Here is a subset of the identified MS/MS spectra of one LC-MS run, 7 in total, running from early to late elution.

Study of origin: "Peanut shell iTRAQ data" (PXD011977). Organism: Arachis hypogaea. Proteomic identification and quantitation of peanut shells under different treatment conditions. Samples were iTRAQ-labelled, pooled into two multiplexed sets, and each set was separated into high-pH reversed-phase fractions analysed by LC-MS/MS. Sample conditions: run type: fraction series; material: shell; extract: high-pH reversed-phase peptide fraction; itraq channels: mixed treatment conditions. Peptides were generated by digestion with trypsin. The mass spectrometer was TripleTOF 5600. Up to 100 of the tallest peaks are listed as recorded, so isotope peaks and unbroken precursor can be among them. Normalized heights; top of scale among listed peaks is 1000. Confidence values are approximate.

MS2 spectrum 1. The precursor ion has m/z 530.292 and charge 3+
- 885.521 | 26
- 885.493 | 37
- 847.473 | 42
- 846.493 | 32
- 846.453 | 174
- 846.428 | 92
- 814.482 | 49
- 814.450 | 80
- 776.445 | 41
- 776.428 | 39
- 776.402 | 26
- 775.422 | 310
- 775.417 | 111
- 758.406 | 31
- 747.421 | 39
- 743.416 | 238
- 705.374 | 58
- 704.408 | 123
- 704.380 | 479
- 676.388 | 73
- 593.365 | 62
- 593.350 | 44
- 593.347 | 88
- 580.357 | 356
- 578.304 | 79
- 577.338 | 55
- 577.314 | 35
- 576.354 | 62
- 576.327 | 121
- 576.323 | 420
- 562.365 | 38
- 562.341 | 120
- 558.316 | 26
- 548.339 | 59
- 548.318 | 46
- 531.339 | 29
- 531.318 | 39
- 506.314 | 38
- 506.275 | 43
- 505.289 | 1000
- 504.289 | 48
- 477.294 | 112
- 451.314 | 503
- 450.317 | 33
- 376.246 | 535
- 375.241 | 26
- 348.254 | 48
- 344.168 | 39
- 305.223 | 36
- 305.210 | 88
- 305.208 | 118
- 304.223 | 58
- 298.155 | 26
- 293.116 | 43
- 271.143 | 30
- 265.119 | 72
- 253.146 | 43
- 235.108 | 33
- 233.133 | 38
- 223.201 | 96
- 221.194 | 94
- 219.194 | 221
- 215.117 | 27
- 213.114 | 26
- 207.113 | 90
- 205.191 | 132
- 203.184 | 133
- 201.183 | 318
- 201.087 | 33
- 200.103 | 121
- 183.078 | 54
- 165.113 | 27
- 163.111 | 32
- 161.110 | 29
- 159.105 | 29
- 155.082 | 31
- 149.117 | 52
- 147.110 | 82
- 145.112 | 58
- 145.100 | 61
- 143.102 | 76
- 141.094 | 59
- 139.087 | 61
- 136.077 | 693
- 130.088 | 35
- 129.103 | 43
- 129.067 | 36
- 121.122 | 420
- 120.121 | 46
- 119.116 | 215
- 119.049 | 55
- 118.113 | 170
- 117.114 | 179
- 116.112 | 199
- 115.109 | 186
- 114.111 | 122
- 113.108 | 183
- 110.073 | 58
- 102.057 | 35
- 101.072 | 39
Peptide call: (itraq8)-AEAQAAYEK(itraq8) - confident, 99%
Peak assignments:
y1	451.314
y2	580.357
y3	743.416
y4	814.450
y5	885.493
b1	376.246
b2	505.289
b3	576.327
b4	704.380
b5	775.422
b6	846.453
y2-H2O	562.341
b3-H2O	558.316
a1	348.254
a2	477.294
a3	548.339
a4	676.388
a5	747.421
AQ internal	200.103
EA internal	201.087
AY-CO internal	207.113
AY internal	235.108
imm. Y	136.077
tag ion	305.210
reporter	113.108
reporter	114.111
reporter	115.109
reporter	116.112
reporter	117.114
reporter	118.113
reporter	119.116
reporter	120.121
reporter	121.122
b5 13C	776.428

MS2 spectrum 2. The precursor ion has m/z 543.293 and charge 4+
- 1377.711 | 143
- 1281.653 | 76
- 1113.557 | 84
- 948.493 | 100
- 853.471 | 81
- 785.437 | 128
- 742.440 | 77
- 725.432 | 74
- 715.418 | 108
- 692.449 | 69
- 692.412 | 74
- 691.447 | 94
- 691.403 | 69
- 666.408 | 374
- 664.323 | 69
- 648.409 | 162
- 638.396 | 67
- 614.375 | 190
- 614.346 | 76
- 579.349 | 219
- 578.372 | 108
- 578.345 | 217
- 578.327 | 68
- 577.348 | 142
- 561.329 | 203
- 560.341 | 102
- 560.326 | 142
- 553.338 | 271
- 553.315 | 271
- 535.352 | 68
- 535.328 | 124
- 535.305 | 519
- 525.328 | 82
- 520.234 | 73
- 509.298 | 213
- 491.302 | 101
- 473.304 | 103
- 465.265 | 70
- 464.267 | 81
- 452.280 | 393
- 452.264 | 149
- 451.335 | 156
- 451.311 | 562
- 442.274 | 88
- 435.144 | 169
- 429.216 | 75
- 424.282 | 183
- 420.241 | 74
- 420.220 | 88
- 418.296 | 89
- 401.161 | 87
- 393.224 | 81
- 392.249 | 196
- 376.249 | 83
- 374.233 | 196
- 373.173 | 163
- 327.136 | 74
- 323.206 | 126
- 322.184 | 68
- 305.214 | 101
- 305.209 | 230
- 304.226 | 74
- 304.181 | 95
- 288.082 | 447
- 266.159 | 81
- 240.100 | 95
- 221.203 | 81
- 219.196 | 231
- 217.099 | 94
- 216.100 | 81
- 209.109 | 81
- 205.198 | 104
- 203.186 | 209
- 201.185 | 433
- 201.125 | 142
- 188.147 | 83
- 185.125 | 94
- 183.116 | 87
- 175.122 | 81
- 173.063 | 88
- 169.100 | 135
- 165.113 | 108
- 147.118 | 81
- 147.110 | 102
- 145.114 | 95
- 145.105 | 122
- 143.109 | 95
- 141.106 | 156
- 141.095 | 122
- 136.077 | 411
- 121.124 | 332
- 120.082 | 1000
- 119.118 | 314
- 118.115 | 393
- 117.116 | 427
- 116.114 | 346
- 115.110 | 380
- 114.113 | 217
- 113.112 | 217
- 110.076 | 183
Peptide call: (itraq8)-FTLFDGDISQQYK(itraq8) - confident, 99%
Peak assignments:
y1	451.311
y2	614.375
y3	742.440
b1	452.280
b2	553.338
b3	666.408
y4-NH3	853.471
b2-H2O	535.328
b3-H2O	648.409
a1	424.282
a2	525.328
DGD internal	288.082
GDIS internal	373.173
imm. Y	136.077
tag ion	305.214
reporter	113.112
reporter	114.113
reporter	115.110
reporter	116.114
reporter	117.116
reporter	118.115
reporter	119.118
Likely interfering peptide: (itraq8)-SVSIVPPAYYAHLAAFR/4 at m/z 542.30, with y2 322.184, y3 393.224, y5 577.348, b3 578.345, y7 785.437

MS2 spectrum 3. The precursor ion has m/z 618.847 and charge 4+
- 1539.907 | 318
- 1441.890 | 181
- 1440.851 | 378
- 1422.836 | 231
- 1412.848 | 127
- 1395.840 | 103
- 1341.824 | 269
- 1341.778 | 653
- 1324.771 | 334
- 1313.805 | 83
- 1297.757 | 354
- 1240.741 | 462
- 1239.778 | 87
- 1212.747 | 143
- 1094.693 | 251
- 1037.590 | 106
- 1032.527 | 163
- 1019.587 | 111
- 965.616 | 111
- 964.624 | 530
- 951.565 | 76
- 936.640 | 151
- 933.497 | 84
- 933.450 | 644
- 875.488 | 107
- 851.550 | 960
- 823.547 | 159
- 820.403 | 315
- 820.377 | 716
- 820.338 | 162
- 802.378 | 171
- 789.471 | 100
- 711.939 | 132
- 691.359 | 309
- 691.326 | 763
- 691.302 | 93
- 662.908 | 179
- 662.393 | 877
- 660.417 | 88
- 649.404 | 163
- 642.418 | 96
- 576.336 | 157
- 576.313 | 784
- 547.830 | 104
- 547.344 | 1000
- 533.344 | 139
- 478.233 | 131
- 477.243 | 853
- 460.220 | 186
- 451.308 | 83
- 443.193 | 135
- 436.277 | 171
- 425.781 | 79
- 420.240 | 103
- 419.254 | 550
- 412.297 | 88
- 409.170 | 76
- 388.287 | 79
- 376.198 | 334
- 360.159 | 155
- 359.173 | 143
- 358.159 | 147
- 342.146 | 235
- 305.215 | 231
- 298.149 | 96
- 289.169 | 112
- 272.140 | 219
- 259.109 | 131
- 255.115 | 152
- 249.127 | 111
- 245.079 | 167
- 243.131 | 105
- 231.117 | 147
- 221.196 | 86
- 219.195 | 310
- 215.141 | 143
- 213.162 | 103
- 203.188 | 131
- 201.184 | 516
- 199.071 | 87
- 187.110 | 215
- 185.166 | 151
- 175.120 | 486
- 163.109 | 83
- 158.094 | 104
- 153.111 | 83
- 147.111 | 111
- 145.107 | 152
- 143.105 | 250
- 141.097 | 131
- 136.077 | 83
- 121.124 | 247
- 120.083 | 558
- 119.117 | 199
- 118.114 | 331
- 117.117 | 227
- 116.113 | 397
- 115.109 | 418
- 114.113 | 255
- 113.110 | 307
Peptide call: (itraq8)-NK(itraq8)LEFTVVLEDVTSNR - confident, 99%
Peak assignments:
y1	175.120
y3	376.198
y4	477.243
y5	576.313
y6	691.326
y7	820.377
y8	933.450
y9	1032.527
b1	419.254
b2	851.550
b3	964.624
b4(2+)	547.344
b5	1240.741
b6	1341.778
b7	1440.851
b8	1539.907
y1-NH3	158.094
y2-NH3	272.140
y3-NH3	359.173
y4-NH3	460.220
y7-H2O	802.378
b6-NH3	1324.771
b6-H2O(2+)	662.393
b7-H2O	1422.836
b7-H2O(2+)	711.939
a2	823.547
a3	936.640
a5	1212.747
a6	1313.805
LE internal	243.131
LED internal	358.159
reporter	113.110
reporter	114.113
reporter	115.109
reporter	116.113
reporter	117.117
reporter	118.114
reporter	119.117

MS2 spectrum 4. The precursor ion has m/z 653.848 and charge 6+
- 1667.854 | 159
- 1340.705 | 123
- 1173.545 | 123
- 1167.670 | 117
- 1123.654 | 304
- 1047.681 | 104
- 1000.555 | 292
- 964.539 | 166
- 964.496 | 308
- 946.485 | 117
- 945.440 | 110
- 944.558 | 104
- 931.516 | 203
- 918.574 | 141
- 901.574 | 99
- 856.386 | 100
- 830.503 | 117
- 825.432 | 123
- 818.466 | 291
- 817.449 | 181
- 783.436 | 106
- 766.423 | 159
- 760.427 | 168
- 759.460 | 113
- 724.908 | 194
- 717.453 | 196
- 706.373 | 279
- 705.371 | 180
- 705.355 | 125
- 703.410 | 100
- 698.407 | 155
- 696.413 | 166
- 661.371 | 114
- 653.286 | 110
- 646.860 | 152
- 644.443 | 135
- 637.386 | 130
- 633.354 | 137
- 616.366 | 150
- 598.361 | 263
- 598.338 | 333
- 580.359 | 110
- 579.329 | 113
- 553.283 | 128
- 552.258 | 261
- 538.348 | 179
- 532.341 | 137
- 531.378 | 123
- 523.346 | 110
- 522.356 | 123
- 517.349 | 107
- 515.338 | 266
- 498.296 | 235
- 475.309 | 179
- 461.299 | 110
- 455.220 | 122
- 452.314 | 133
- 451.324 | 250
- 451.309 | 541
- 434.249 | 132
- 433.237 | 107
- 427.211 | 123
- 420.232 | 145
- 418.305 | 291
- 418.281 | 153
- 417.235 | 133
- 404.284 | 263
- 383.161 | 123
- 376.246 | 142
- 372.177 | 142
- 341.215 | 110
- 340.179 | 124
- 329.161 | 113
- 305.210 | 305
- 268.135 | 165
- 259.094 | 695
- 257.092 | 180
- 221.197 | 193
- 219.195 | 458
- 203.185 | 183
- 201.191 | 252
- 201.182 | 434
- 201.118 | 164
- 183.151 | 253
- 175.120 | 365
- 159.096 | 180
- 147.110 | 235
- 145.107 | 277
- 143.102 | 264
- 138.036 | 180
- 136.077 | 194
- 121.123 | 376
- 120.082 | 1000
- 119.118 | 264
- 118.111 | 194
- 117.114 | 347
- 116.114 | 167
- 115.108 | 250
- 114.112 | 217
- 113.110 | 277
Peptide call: (itraq8)-EK(itraq8)EEAPVGFTPPELDPNTPSPIFGGSTGGLLR - fairly confident, 90%
Peak assignments:
y1	175.120
y5	515.338
y6	616.366
y7	703.410
y8	760.427
y9	817.449
y10	964.539
b1	434.249
b3(2+)	498.296
b5(2+)	598.338
b6(2+)	646.860
b7(2+)	696.413
b8(2+)	724.908
y6-H2O	598.361
y12-NH3(2+)	579.329
y14-H2O	1340.705
tag ion	305.210
reporter	113.110
reporter	114.112
reporter	115.108
reporter	116.114
reporter	117.114
reporter	118.111
reporter	119.118

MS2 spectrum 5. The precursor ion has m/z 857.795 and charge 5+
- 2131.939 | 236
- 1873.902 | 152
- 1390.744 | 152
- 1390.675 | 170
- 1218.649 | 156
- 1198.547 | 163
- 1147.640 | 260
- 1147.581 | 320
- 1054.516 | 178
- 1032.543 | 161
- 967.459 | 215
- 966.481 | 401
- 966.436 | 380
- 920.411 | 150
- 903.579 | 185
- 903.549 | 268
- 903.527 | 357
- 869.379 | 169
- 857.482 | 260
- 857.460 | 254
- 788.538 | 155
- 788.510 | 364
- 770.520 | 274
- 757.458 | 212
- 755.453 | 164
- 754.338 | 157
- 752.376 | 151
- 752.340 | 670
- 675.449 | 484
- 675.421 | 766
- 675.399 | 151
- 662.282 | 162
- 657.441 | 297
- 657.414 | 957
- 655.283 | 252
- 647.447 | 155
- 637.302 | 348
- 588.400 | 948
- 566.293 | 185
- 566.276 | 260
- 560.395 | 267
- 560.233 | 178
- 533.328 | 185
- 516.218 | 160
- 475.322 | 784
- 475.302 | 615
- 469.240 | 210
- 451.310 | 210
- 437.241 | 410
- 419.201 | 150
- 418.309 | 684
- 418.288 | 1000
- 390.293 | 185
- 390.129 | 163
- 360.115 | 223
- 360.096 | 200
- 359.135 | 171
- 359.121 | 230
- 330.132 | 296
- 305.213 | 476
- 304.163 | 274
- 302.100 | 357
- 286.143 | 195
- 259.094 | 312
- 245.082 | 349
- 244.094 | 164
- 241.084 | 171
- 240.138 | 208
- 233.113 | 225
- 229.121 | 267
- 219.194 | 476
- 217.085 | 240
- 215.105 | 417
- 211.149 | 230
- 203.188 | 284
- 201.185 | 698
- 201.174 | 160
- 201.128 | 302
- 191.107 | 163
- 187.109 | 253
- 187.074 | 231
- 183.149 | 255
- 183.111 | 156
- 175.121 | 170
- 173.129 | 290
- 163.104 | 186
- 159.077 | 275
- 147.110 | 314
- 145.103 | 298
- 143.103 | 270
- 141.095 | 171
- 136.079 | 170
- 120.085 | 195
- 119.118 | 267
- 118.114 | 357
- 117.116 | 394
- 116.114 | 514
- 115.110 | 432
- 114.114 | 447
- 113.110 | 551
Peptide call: (itraq8)-LGLSIDEDAGDVDADMPPLEEADVDAEGSK(itraq8)MEEVD - fairly confident, 90%
Peak assignments:
y2	233.113
y6	1054.516
b1	418.288
b2	475.322
b3	588.400
b4	675.421
b5	788.510
b6	903.549
b9	1218.649
b11	1390.675
y2-H2O	215.105
b4-H2O	657.414
b5-H2O	770.520
a1	390.293
a3	560.395
tag ion	305.213
reporter	113.110
reporter	114.114
reporter	115.110
reporter	116.114
reporter	117.116
reporter	118.114
reporter	119.118

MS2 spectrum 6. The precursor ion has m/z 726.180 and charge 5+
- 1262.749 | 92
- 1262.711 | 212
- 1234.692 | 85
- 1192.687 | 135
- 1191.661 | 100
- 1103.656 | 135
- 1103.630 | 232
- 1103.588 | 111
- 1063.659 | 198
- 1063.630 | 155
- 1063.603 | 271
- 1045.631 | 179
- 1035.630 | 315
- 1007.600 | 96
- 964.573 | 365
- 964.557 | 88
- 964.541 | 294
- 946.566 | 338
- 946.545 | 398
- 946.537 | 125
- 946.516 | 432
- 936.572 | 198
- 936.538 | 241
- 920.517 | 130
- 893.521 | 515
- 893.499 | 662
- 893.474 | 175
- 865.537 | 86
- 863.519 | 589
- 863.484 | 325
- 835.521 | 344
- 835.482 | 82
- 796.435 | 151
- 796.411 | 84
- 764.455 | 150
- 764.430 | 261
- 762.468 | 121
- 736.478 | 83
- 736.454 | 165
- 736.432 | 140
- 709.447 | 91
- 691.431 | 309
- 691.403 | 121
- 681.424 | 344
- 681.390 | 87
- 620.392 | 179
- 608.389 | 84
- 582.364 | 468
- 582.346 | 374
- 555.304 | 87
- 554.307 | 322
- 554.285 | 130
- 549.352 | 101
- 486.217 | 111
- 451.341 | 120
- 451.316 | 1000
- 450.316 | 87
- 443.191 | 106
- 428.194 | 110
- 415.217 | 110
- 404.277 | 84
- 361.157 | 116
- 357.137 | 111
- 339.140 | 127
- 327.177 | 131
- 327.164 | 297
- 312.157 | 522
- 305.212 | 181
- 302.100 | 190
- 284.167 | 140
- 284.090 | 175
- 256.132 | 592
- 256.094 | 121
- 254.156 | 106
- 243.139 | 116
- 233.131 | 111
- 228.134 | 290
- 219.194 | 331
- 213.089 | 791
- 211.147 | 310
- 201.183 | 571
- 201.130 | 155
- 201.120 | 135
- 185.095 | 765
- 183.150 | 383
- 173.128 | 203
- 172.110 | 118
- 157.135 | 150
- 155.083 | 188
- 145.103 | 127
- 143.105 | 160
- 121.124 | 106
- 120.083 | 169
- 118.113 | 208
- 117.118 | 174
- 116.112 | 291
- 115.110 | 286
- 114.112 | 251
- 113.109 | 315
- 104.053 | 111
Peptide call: (ac)-AAAAARPIVTVQALEGDMATDSAATVPLPDVMK(itraq8) - fairly confident, 90%
Peak assignments:
y1	451.316
y2	582.364
y3	681.424
y5	893.499
y7	1103.656
b2	185.095
b3	256.132
b4	327.164
b6	554.307
b8	764.430
b9	863.519
b10	964.557
b11	1063.630
b12	1191.661
b13	1262.711
b10-H2O	946.545
b11-H2O	1045.631
a3	228.134
a11	1035.630
EGD internal	302.100
PDV internal	312.157
imm. M	104.053
tag ion	305.212
reporter	113.109
reporter	114.112
reporter	115.110
reporter	116.112
reporter	117.118
reporter	118.113

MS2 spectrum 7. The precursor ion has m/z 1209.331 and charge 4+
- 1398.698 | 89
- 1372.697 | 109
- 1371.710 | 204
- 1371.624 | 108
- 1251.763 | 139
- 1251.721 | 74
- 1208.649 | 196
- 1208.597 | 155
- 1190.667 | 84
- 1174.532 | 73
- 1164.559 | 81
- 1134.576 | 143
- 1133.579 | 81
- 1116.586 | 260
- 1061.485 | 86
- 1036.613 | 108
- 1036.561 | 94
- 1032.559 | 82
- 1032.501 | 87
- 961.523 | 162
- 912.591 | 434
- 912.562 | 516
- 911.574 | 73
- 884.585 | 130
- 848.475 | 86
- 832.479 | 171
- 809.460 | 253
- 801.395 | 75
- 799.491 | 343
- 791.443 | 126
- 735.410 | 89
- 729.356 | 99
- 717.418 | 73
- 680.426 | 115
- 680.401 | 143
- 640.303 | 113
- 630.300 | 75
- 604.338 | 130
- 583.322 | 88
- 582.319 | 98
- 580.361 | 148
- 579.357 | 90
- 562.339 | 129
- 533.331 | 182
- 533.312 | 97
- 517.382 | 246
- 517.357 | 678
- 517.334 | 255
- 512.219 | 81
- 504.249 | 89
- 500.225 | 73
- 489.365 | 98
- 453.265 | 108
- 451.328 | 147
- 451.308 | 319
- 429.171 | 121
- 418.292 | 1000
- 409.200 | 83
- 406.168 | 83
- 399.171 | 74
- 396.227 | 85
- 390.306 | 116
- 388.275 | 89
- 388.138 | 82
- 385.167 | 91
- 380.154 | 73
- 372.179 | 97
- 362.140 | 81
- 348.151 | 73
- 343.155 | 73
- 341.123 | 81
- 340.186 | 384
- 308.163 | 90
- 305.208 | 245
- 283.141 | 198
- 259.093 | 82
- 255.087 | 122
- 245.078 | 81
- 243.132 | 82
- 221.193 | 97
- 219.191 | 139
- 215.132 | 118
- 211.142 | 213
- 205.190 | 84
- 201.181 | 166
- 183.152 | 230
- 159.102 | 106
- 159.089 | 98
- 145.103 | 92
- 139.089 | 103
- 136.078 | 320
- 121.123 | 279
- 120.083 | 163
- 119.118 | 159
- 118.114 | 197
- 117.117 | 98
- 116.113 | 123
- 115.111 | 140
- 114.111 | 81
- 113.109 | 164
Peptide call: (itraq8)-IVPQGIPLEIEFSDENPLEC(cam)ASSSEWMVYGDNIETQK(itraq8) at M+1 - fairly confident, 90%
Peak assignments:
y1	451.308
y3	680.426
y4	809.460
y6	1036.613
y9	1371.710
y11(2+)	801.395
b1	418.292
b2	517.357
b5	799.491
b6	912.591
b9	1251.763
y2-NH3	562.339
y4-H2O	791.443
y4-H2O(2+)	396.227
y5-NH3(2+)	453.265
y7-NH3	1134.576
a1	390.306
a2	489.365
a6	884.585
PQG internal	283.141
PLE internal	340.186
imm. Y	136.078
imm. W	159.089
reporter	113.109
reporter	114.111
reporter	115.111
reporter	116.113
reporter	117.117
reporter	118.114
reporter	119.118